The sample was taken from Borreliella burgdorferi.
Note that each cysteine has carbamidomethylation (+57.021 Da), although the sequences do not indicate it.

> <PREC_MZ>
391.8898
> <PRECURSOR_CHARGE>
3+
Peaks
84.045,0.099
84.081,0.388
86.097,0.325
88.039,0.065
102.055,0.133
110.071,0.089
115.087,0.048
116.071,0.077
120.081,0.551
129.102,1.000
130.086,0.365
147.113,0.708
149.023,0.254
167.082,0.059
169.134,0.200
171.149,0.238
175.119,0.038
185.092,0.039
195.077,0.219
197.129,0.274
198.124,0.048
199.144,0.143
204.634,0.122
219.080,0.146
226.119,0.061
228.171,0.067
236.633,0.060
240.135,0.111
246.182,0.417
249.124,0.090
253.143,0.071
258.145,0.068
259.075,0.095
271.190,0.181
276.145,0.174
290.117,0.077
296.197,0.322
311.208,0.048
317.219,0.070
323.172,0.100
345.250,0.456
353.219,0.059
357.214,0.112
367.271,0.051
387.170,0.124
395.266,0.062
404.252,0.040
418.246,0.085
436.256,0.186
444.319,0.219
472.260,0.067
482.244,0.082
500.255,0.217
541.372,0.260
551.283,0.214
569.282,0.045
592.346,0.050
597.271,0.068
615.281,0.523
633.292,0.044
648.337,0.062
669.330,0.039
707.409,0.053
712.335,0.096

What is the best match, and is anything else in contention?
- EM(ox)KLDPVVVK, 99%

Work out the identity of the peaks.
y1 147.113, y2 246.182, y3 345.250, y4 444.319, y5 541.372, y5^2+ 271.190, b5 633.292, y1-H2O 129.102, y1-NH3 130.086, y2-H2O 228.171, b2-H2O 259.075, b3-H2O 387.170, b4-H2O 500.255, b5-H2O 615.281, b6-H2O 712.335, a1 102.055, internal PVV 296.197, internal KLD 357.214, internal PVVV 395.266, imm(E-H2O) 84.045, imm(K-NH3) 84.081, imm(L/I) 86.097, imm(D) 88.039

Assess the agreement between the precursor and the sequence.
The deviation from the calculated m/z of 391.8898 is +0.1 ppm.

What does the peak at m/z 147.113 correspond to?
You are looking at y1 at m/z 147.113, which corresponds to the last residue (K), charge 1+.